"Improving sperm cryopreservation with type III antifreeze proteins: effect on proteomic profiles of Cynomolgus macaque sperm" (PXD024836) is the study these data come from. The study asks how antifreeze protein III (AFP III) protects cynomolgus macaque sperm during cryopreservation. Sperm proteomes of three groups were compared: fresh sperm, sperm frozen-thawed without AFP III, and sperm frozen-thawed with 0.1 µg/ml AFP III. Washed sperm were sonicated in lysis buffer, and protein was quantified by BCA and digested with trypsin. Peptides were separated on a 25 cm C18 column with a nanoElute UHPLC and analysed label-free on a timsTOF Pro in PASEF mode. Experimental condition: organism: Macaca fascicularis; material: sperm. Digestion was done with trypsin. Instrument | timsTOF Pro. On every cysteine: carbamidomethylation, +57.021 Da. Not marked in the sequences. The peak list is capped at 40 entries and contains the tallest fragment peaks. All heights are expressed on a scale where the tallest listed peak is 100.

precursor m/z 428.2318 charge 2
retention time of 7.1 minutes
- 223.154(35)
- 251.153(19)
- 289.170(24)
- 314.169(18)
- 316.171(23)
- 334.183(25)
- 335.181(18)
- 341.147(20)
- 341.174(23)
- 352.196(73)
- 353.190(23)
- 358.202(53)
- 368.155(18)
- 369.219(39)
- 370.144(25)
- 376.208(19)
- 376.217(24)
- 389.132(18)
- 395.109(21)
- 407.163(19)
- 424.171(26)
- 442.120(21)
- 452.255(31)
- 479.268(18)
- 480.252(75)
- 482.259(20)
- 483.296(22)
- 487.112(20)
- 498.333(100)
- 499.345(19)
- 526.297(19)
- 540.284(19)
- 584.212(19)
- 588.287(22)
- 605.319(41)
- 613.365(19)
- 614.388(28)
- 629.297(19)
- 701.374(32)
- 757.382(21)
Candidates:
* HLTQQTK (confidence 0.60)
Measured neutral mass: 854.449 Da
Matched peaks:
mz,ion
223.154,a2
251.153,b2
334.183,b3-H2O
352.196,b3
358.202,y3-H2O
376.217,y3
452.255,a4
480.252,b4
588.287,y5-NH3
605.319,y5
701.374,y6-NH3